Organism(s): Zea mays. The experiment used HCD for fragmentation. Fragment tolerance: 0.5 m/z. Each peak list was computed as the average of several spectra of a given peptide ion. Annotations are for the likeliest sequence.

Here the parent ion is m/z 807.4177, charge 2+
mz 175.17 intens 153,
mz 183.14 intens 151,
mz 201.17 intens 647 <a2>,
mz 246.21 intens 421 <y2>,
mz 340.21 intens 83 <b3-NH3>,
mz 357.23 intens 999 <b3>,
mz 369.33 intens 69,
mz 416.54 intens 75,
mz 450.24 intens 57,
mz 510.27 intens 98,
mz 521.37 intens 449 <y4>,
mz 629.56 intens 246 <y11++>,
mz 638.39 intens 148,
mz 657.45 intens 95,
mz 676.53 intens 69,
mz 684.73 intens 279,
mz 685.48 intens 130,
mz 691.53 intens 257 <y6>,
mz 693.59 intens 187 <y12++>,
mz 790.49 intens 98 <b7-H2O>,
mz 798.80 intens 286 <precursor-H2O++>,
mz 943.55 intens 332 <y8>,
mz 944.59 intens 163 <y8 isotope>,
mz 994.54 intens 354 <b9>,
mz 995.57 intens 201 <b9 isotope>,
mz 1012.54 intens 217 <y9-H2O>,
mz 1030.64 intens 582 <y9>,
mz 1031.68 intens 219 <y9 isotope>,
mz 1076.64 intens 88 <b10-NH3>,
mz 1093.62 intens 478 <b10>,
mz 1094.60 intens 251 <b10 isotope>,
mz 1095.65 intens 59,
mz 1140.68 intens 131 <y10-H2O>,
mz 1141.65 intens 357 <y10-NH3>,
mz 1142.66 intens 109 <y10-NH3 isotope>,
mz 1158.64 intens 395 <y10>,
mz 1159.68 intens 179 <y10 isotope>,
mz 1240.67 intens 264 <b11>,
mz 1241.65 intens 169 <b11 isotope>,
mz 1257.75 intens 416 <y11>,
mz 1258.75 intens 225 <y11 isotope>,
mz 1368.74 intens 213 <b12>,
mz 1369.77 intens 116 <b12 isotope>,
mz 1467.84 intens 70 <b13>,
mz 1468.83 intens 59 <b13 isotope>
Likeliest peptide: DLQVQSHDAVFQVK, high, 99%
Modified residues: none; Calculated monoisotopic mass: 1612.8209 Da